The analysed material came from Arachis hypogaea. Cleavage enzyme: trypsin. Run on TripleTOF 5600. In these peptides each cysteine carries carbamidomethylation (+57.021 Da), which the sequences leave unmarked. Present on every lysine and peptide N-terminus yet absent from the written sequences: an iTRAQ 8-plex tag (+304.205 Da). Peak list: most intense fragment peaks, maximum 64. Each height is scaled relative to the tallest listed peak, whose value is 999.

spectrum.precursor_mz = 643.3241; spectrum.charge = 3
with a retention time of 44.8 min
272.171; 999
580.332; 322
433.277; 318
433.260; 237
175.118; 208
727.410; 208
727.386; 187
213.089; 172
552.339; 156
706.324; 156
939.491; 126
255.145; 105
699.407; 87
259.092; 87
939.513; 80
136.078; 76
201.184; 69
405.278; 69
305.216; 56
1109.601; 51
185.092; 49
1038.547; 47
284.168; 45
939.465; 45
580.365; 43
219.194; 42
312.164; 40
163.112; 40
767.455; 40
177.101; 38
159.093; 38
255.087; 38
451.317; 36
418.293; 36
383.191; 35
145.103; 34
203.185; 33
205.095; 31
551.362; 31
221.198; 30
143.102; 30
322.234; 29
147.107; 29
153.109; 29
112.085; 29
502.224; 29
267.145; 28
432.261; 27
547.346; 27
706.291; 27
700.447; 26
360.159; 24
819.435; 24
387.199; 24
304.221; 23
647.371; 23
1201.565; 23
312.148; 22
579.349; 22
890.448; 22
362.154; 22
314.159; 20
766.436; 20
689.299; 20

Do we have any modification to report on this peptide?
No, none.

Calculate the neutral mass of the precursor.
1926.950 Da = 3 × (m/z − 1.00728).

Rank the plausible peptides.
QFFPDVAIGFDDPR
Reliability: 99%

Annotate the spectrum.
y1+ at 175.118; internal-GF-CO at 177.101; internal-PD-CO at 185.092; internal-GF at 205.095; internal-PD at 213.089; y2-NH3+ at 255.145; y2+ at 272.171; internal-PDVA at 383.191; y3+ at 387.199; a1+ at 405.278; b1+ at 433.277; y4+ at 502.224; a2+ at 552.339; b2+ at 580.332; y6-NH3+ at 689.299; a3+ at 699.407; y6+ at 706.324; b3+ at 727.410; y8+ at 890.448; b5+ at 939.491; b6+ at 1038.547; b7+ at 1109.601; y11+ at 1201.565

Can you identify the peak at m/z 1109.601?
The signal at m/z 1109.601 corresponds to b7+, namely the first 7 residues (QFFPDVA), charge 1+.